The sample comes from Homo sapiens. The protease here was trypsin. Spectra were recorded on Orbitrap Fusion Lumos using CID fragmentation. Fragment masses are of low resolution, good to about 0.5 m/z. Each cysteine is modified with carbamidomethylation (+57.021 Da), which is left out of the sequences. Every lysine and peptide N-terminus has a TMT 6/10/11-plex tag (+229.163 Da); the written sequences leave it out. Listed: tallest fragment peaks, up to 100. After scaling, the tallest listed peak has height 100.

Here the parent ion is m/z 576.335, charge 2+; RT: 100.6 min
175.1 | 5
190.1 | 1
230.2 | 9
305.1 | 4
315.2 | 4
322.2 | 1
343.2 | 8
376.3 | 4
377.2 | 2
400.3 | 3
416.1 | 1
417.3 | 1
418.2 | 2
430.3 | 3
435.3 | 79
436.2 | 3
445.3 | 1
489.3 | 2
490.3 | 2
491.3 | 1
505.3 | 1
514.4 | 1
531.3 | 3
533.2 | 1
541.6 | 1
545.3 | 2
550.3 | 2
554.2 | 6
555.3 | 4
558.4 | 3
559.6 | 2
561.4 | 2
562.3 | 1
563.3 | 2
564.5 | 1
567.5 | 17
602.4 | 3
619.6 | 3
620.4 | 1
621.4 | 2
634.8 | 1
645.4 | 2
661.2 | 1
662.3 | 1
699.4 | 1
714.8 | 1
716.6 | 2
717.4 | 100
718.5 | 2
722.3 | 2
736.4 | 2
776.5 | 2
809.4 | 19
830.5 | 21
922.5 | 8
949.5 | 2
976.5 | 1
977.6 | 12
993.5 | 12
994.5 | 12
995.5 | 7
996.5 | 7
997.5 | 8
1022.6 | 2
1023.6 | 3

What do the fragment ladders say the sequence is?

For the precursor at m/z 576.335 in charge state 2+, the neutral mass is 1150.655 Da.

Start at 19.018 (water plus a proton) and follow the y series from the C-terminus:
y1 175.1: +156.1 = R
y3 435.3: +260.2 = a gap (could be E + M, or F + L/I, or L/I + M(+15.99), or P + Y, in either order)
y4 550.3: +115.0 = D
y5 621.4: +71.1 = A
y6 722.3: +100.9 = T
y7 809.4: +87.1 = S
MH+ - last y ion: 342.3 = L/I with the terminal +229.16

b ions in order from the N-terminus, measured from a proton (1.007):
b1 343.2: +342.2 = L/I with the terminal +229.16
b2 430.3: +87.1 = S
b3 531.3: +101.0 = T
b4 602.4: +71.1 = A
b5 717.4: +115.0 = D
b6 830.5: +113.1 = L/I
b7 977.6: +147.1 = F
Last b -> MH+ - H2O (whole peptide): 156.1 = R

Matched peptide: LSTADLFR. Calculated mass: 1150.655 Da. Caveat: nothing in these steps tells L from I.

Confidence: 99%
Labelled peaks: {"y1+": 175.1, "y3+": 435.3, "y4+": 550.3, "y5+": 621.4, "y6+": 722.3, "y7+": 809.4, "b1+": 343.2, "b2+": 430.3, "b3+": 531.3, "b4+": 602.4, "b5+": 717.4, "b6+": 830.5, "b7+": 977.6, "y2-NH3+": 305.1, "y3-NH3+": 418.2, "a1+": 315.2, "a7+": 949.5, "precursor-H2O++": 567.5, "y3+ 13C": 436.2, "b5+ 13C": 718.5}